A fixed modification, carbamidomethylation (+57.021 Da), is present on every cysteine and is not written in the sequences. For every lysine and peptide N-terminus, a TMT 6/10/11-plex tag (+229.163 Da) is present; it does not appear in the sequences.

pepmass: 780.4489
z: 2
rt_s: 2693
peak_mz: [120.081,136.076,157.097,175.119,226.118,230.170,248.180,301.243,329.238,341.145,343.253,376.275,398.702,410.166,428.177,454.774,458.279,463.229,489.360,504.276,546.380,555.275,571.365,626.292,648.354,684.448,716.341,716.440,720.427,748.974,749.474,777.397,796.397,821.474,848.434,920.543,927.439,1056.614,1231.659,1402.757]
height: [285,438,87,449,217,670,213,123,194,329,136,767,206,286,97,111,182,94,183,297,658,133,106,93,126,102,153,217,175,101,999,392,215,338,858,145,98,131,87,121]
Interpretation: VELLTGVN(deam)SIER (prob. 0.98)
PTMs: deamidation on N8 | Calculated monoisotopic mass: 1558.8769 Da | Cleavages seen: 6 of 11 | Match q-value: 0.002 | Observed mass: 1558.883 Da | Order not fixed by the main ion series: T5-N8, S9-E11
Ion assignments: {"175.119": "y1+", "504.276": "y4+", "1231.659": "y11+", "329.238": "b1+", "458.279": "b2+", "571.365": "b3+", "684.448": "b4+", "1056.614": "b8+", "301.243": "a1+", "230.170": "whole tag"}

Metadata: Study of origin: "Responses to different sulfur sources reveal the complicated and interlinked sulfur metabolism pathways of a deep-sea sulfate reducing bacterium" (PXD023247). The sample was taken from Oceanidesulfovibrio marinus. Sample details: run type: fraction series; strain: CS1; material: cells. For digestion, trypsin was used. Fragmentation was carried out by HCD, with Q Exactive Plus as the instrument.